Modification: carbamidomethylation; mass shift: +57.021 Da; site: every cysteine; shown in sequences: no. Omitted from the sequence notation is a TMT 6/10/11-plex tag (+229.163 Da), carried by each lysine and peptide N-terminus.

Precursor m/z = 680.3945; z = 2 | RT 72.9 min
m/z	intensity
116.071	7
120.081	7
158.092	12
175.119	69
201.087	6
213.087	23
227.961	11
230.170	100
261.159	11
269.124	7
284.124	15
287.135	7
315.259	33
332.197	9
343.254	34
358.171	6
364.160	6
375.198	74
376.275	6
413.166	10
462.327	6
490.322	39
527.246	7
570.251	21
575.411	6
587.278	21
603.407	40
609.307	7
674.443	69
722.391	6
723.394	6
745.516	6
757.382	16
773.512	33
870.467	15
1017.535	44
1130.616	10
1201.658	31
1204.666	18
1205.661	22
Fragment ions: 175.119 y1 +R; 375.198 y3 +AE; 587.278 y5 +PD; 757.382 y7 +AV; 870.467 y8 +L; 1017.535 y9 +F; 343.254 b1 +I; 490.322 b2 +F; 603.407 b3 +L; 674.443 b4 +A; 773.512 b5 +V; 158.092 y1-NH3; 287.135 y2-NH3; 358.171 y3-NH3; 570.251 y5-NH3; 315.259 a1; 462.327 a2; 575.411 a3; 745.516 a5; 201.087 int. AE; 213.087 int. PD; 261.159 int. FL; 284.124 int. PDA; 332.197 int. FLA; 413.166 int. PDAE; 120.081 Imm-F; 230.170 tag ion
Candidate peptides:
#1 IFLAVPDAER (confident, 99%)
PTMs: only the fixed ones | Molecular formula: C60[13C]4H103N14[15N]O17 | Precursor mass error: -1.2 ppm | Intensity explained: 84% | Protein: Serine/threonine-protein phosphatase 6 catalytic subunit (PpV, Q27884) | Species: Drosophila melanogaster | Precursor neutral mass: 1358.774 Da

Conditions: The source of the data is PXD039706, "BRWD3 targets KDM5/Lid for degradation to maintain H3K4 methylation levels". The biological material was derived from Drosophila melanogaster. Conditions of this sample: material: embryos; time: 18-24 h after egg laying; extract: anti-HA immunoprecipitation; mixed conditions: BRWD3-HA IP and Oregon-R control IP, 3 replicates each. The enzyme used for digestion was trypsin. Spectra were recorded on Orbitrap Fusion using HCD fragmentation.